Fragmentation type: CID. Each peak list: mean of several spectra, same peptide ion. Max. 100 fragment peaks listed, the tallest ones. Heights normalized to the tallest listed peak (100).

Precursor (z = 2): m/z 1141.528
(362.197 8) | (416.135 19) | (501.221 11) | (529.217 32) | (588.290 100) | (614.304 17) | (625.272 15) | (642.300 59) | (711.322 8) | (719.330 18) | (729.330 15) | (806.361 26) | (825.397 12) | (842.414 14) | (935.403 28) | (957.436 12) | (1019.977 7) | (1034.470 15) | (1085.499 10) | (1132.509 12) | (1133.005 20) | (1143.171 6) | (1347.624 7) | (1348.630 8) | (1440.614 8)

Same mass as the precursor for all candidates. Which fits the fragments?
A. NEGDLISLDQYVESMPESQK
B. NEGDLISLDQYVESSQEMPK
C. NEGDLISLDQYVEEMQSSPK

The answer is A. Per candidate, the matched b and y ions number 16 for A, 14 for B and 13 for C.

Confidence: 99%
Matched peaks: 362.197 is y3, 416.135 is b4, 501.221 is a5, 529.217 is b5, 588.290 is y5, 614.304 is a6, 625.272 is b6-NH3, 642.300 is b6, 711.322 is b7-H2O, 719.330 is y6, 729.330 is b7, 806.361 is y7, 842.414 is b8, 935.403 is y8, 957.436 is b9, 1019.977 is y18 2+, 1034.470 is y9, 1085.499 is b10, 1132.509 is prec-H2O 2+, 1133.005 is prec-NH3 2+, 1347.624 is b12, 1348.630 is b12 iso1, 1440.614 is y12